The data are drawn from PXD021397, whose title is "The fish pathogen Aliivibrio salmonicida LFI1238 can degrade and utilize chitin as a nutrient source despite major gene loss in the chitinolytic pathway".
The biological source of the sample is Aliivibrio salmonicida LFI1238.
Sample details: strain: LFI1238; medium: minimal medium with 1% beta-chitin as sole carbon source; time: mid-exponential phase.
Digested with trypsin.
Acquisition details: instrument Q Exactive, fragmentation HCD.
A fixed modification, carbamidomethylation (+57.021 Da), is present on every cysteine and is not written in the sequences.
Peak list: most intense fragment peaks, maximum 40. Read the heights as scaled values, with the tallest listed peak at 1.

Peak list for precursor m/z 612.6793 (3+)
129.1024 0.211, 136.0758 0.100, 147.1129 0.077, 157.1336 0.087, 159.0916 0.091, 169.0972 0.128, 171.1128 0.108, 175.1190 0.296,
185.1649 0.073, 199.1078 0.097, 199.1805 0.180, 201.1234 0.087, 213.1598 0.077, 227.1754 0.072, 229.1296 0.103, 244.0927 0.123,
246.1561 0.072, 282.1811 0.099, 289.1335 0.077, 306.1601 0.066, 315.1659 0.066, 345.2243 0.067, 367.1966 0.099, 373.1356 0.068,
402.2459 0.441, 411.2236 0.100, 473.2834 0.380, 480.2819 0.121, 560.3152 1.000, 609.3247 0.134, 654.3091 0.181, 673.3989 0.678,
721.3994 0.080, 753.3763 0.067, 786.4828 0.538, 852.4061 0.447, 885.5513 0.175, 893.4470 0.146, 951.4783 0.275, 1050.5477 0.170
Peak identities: [(560.3152, "y6"), (673.3989, "y7"), (786.4828, "y8"), (852.4061, "b9"), (402.2459, "y4"), (473.2834, "y5"), (175.1190, "y1"), (951.4783, "b10"), (199.1805, "int. LI-CO"), (885.5513, "y9"), (1050.5477, "b11"), (609.3247, "b6"), (169.0972, "int. PA"), (244.0927, "int. GAD"), (480.2819, "b5"), (171.1128, "a2"), (229.1296, "y2-NH3"), (411.2236, "int. PALE"), (282.1811, "int. PAL"), (367.1966, "b4"), (199.1078, "b2"), (201.1234, "int. IS"), (213.1598, "int. VL"), (185.1649, "int. VL-CO"), (246.1561, "y2"), (227.1754, "int. LI"), (373.1356, "int. EGAD"), (345.2243, "y3"), (315.1659, "int. SAGV")]
Ranked matches:
1. PTPALEGADVVLISAGVAR [99%]
PTMs: none
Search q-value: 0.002
Source protein: Malate dehydrogenase (mdh, B6EL39)
Position in protein: 63-81
Species: Aliivibrio salmonicida
Observed mass: 1835.016 Da
Termini: one end was not made by the enzyme
Order not fixed by the main ion series: P1-T2, P3-A4, G7-D9